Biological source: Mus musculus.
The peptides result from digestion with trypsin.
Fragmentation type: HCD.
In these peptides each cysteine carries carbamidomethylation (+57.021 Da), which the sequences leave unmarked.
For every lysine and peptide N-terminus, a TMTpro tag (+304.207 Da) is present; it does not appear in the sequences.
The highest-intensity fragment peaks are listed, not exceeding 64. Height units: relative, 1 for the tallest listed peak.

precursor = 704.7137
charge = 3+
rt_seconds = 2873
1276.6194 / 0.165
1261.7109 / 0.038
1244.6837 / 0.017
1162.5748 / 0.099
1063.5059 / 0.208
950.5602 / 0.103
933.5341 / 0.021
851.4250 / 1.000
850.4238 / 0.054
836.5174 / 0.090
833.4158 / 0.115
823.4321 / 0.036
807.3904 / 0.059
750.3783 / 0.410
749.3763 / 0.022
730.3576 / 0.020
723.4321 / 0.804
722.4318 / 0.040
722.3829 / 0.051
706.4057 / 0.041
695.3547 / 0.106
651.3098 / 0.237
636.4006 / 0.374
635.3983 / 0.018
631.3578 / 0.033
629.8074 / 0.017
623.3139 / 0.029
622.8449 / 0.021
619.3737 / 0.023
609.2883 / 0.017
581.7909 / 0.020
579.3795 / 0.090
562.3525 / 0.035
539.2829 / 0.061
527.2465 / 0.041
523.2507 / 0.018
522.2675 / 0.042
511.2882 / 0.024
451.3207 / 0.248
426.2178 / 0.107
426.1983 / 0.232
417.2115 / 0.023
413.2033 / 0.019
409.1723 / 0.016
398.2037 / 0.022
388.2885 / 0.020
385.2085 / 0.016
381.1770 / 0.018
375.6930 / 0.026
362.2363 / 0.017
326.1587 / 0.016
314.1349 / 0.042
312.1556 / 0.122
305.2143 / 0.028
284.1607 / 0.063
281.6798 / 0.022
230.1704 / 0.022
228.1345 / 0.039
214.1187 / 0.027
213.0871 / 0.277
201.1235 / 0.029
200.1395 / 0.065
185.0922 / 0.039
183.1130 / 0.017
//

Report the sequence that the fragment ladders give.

The neutral mass is 2111.119 Da for the 3+ precursor at m/z 704.7137.

y series | from C-terminus | start H2O + H+ (19.018):
y1 451.3207: +432.3029 = K(+304.21)
y2 579.3795: +128.0588 = Q
y3 636.4006: +57.0211 = G
y4 723.4321: +87.0315 = S
y5 836.5174: +113.0853 = L/I
y6 950.5602: +114.0428 = N
y? 1261.7109: +311.1507 = a stretch of undetermined residues
MH+ exceeds the last y ion by 850.42, corresponding to a stretch of undetermined residues

b ladder, read from the N-terminal end, beginning with a proton (1.007):
b1 362.2363: +361.2290 = G with the terminal +304.21
b2 522.2675: +160.0312 = C(+57.02)
b3 651.3098: +129.0423 = E
b4 750.3783: +99.0685 = V
b5 851.4250: +101.0467 = T
b7 1063.5059: +212.0809 = a gap (could be D + P, in either order)
b8 1162.5748: +99.0689 = V
b9 1276.6194: +114.0446 = N

Partial sequence: GCEVT<gap 212.0809>VNLSGQK. Leu and Ile weigh the same, so both are written L.

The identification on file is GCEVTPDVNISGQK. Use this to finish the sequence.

- PD: calculated 212.080, observed 212.0809
Calculated mass 2111.118 Da; observed 2111.119 Da.

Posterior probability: 99%
Interpreted peaks: 183.11 = int VT-H2O, 185.09 = int PD-CO, 200.14 = int NI-CO, 201.12 = int VT, 213.09 = int PD, 214.12 = int VN, 228.13 = int NI, 281.68 = y2-NH3(2+), 305.21 = intact tag, 312.16 = int PDV, 314.13 = int TPD, 362.24 = b1, 413.20 = int VTPD, 426.20 = int PDVN, 451.32 = y1, 522.27 = b2, 539.28 = int PDVNI, 562.35 = y2-NH3, 579.38 = y2, 619.37 = y3-NH3, 622.84 = y9-NH3(2+), 623.31 = a3, 631.36 = y9(2+), 636.40 = y3, 651.31 = b3, 706.41 = y4-NH3, 722.38 = a4, 723.43 = y4, 750.38 = b4, 823.43 = a5, 833.42 = b5-H2O, 836.52 = y5, 851.43 = b5, 933.53 = y6-NH3, 950.56 = y6, 1063.51 = b7, 1162.57 = b8, 1244.68 = y9-NH3, 1261.71 = y9, 1276.62 = b9